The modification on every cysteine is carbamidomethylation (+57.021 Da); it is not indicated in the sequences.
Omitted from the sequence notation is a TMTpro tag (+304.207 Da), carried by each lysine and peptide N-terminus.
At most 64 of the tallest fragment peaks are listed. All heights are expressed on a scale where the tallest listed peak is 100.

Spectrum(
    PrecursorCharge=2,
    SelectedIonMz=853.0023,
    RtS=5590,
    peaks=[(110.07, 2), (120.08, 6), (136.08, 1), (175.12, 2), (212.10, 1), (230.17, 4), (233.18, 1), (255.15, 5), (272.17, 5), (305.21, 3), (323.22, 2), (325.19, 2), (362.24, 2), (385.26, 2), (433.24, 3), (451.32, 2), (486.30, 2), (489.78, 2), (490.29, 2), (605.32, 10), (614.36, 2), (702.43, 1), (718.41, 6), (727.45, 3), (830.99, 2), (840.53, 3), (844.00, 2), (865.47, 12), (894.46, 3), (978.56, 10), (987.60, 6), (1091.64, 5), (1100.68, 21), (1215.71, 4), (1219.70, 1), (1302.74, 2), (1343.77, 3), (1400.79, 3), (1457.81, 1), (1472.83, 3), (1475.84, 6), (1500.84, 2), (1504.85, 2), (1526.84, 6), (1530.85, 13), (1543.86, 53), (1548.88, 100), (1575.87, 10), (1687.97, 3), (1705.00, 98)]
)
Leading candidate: GQDIFIIQTIPR
Probability: 0.99
Modified residues: only the fixed ones | Chemical formula: C72[13C]7H130N18[15N]2O21 | Monoisotopic mass: 1703.9895 Da | Mass error: +0.3 ppm | Matched intensity: 49% | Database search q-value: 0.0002 | From protein: Phosphoribosyl pyrophosphate synthase-associated protein 1 (Prpsap1, Q63468) | Location: 57-68 | Measured neutral mass: 1703.990 Da
Annotation: 175.12 is y1, 272.17 is y2, 385.26 is y3, 486.30 is y4, 614.36 is y5, 727.45 is y6, 840.53 is y7, 987.60 is y8, 1100.68 is y9, 1215.71 is y10, 1343.77 is y11, 362.24 is b1, 490.29 is b2, 605.32 is b3, 718.41 is b4, 865.47 is b5, 978.56 is b6, 1091.64 is b7, 1219.70 is b8, 255.15 is y2-NH3, 1302.74 is b9-H2O, 844.00 is precursor-H2O++, 1705.00 is precursor, 120.08 is immonium F, 305.21 is intact tag

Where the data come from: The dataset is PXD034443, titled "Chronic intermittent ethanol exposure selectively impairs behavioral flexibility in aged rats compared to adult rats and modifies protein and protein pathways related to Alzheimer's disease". Source organism: Rattus norvegicus. Sample details: material: hippocampus; time: young adult (8 weeks old at start); tmt mix: ethanol gavage and water gavage rats; fraction: 9. Protease: trypsin. Source instrument: Q Exactive HF.